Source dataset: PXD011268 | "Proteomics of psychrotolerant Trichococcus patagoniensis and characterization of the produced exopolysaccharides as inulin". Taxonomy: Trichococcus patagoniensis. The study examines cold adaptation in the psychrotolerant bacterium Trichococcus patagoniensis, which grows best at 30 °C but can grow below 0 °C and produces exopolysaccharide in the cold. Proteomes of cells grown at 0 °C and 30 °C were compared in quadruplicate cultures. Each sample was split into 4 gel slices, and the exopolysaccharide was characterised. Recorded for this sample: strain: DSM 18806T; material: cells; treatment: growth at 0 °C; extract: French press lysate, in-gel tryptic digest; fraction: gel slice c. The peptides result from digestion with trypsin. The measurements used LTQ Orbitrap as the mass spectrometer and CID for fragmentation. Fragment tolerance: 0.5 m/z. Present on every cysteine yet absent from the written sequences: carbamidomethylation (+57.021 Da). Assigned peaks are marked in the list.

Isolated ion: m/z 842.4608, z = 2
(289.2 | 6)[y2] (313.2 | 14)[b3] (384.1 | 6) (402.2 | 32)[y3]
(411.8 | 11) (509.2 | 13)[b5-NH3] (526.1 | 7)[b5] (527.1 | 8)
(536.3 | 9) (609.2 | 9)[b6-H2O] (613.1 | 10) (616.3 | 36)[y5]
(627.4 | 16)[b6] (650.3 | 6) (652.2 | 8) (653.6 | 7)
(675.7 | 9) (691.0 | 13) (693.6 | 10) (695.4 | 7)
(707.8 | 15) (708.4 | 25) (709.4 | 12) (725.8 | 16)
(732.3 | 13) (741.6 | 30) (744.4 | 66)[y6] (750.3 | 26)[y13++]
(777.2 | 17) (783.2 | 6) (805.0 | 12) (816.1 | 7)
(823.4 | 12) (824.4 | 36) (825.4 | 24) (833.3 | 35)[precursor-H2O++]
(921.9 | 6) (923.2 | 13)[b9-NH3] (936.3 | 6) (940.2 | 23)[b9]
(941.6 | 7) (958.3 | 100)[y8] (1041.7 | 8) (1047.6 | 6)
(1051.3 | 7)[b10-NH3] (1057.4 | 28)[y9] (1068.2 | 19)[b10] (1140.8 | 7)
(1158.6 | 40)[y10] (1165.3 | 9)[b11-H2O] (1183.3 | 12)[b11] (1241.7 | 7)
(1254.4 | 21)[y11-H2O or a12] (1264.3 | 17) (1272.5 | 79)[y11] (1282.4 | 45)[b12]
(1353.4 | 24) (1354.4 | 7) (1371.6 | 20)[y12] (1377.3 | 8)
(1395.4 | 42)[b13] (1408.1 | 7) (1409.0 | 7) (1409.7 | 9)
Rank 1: IAQVNTVDVQDVLNR, 0.99
Modified residues: none; Precursor error: +7.1 ppm; Matched intensity: 61%; Source protein: Probable manganese-dependent inorganic pyrophosphatase (ppaC, A0A2T5IKW1); Species: Trichococcus patagoniensis; Observed mass: 1682.907 Da; Order not shown by the fragments: I1-A2, D8-V9, N14-R15